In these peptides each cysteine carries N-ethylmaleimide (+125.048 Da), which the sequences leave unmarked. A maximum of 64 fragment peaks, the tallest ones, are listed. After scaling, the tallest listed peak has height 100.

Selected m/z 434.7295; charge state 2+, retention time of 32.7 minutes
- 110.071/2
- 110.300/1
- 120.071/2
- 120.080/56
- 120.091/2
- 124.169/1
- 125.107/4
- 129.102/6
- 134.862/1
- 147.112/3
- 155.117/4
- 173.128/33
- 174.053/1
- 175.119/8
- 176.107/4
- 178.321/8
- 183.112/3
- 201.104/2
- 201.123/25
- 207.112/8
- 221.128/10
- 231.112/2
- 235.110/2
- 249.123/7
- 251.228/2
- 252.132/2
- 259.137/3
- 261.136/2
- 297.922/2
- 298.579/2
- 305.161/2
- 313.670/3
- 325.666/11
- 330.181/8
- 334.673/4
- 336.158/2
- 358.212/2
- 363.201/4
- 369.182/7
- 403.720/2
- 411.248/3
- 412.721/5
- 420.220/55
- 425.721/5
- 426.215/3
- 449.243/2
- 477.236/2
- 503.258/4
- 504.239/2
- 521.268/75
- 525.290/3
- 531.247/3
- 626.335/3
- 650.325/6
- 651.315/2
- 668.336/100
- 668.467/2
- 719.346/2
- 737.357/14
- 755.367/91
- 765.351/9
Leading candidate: LSFTGSTR (50%) / ISFTGSTR (50%)
Observed mass: 867.444 Da
Peak assignments, taking the likeliest candidate: {"175.119": "y1", "363.201": "y3", "420.220": "y4", "521.268": "y5", "261.136": "y5++", "668.336": "y6", "334.673": "y6++", "755.367": "y7", "201.123": "b2", "449.243": "b4", "259.137": "y2-NH3", "503.258": "y5-H2O", "504.239": "y5-NH3", "252.132": "y5-H2O++", "650.325": "y6-H2O", "651.315": "y6-NH3", "325.666": "y6-H2O++", "737.357": "y7-H2O", "369.182": "y7-H2O++", "183.112": "b2-H2O", "330.181": "b3-H2O", "173.128": "a2", "425.721": "precursor-H2O++", "426.215": "precursor-NH3++", "207.112": "internal SF-CO", "221.128": "internal FT-CO", "231.112": "internal FT-H2O", "235.110": "internal SF", "249.123": "internal FT", "336.158": "internal SFT", "120.080": "imm(F)"}

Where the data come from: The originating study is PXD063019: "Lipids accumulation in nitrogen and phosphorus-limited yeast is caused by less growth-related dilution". Organisms in this study: Yarrowia lipolytica and Rhodotorula toruloides. Sample conditions: strain: IFO0880; material: cells; method: label-free data-dependent acquisition, Orbitrap Fusion Lumos. Proteolysis was carried out with trypsin. Fragmentation | HCD.